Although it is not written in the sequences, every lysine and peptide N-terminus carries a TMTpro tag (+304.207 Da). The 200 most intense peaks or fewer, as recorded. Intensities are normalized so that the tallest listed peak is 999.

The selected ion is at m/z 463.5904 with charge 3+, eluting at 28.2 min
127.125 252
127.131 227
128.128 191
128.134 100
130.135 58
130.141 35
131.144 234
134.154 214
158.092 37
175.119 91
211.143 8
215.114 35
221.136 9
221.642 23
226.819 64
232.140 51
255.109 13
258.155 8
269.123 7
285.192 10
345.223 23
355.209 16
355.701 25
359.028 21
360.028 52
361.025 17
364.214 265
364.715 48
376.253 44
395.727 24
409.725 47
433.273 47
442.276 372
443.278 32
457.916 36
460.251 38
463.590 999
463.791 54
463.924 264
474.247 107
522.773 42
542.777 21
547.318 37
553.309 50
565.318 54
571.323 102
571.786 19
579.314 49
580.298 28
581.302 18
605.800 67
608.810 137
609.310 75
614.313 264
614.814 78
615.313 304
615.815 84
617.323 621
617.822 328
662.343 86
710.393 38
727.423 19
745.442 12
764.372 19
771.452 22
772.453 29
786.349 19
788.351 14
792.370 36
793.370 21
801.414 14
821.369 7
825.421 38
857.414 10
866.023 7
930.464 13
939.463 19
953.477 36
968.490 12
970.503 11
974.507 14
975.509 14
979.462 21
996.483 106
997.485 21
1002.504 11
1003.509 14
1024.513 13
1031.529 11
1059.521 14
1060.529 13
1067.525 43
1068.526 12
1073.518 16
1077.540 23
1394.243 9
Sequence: AGNDREPIGR
Confidence: 0.99
Competing matches: nothing close
Mods: only the fixed ones
Chemical formula: C51[13C]7H98N18[15N]2O19
Theoretical neutral mass: 1387.7493 Da
Bonds covered: 9 of 9
Annotated peaks:
| m/z | ion |
|---|---|
| 127.125 | tag reporter |
| 127.131 | tag reporter |
| 128.128 | tag reporter |
| 128.134 | tag reporter |
| 130.135 | tag reporter |
| 130.141 | tag reporter |
| 131.144 | tag reporter |
| 134.154 | tag reporter |
| 158.092 | y1-NH3 |
| 175.119 | y1 |
| 211.143 | PI internal |
| 215.114 | y2-NH3 |
| 221.642 | y4²⁺ |
| 232.140 | y2 |
| 345.223 | y3 |
| 355.209 | y6-H2O²⁺ |
| 355.701 | y6-NH3²⁺ |
| 364.214 | y6²⁺ |
| 364.715 | y6²⁺ isotope |
| 376.253 | b1 |
| 409.725 | b5²⁺ |
| 433.273 | b2 |
| 442.276 | y4 |
| 443.278 | y4 isotope |
| 457.916 | precursor-NH3³⁺ |
| 463.590 | precursor³⁺ |
| 463.924 | precursor³⁺ isotope |
| 474.247 | b6²⁺ |
| 522.773 | b7²⁺ |
| 547.318 | b3 |
| 553.309 | y5-H2O |
| 571.323 | y5 |
| 579.314 | b8²⁺ |
| 662.343 | b4 |
| 710.393 | y6-NH3 |
| 727.423 | y6 |
| 801.414 | b5-NH3 |
| 825.421 | y7-NH3 |
| 930.464 | b6-NH3 |
| 939.463 | y8-NH3 |
| 996.483 | y9-NH3 |
| 997.485 | y9-NH3 isotope |

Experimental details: The enzyme used for digestion was trypsin. MS used: Orbitrap Fusion Lumos.